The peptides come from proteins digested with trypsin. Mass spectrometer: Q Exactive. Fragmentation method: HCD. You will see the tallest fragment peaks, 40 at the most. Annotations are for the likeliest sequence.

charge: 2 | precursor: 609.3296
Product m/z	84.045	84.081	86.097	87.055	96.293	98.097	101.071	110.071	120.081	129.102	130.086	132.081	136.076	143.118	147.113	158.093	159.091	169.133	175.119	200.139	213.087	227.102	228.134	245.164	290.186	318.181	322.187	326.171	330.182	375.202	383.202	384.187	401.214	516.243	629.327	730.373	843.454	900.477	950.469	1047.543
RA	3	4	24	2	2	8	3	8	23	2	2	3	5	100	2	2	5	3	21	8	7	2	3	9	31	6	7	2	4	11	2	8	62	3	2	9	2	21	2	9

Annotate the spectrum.
143.12 (a1); 401.21 (y3); 290.19 (a2); 86.10 (imm. L/I); 120.08 (imm. F); 900.48 (y8); 175.12 (y1); 375.20 (b3); 1047.54 (y9); 730.37 (y6); 384.19 (y3-NH3); 213.09 (internal-DP); 318.18 (b2); 84.05 (imm. E-H2O); 516.24 (y4); 326.17 (internal-IDP); 843.45 (y7); 629.33 (y5); 158.09 (y1-NH3); 227.10 (internal-PE); 383.20 (y3-H2O)

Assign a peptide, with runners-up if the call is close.
(cam)-LFGLTIDPER
Conf.: 90%

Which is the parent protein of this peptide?
Phosphoenolpyruvate synthase regulatory protein (ppsR, P0A8A6), residues 204 to 213.

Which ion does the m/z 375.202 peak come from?
The annotation at m/z 375.202 is b3, which stands for the first 3 residues (LFG), charge 1+.

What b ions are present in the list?
b2 and b3.

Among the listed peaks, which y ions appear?
y1, y3, y4, y5, y6, y7, y8 and y9.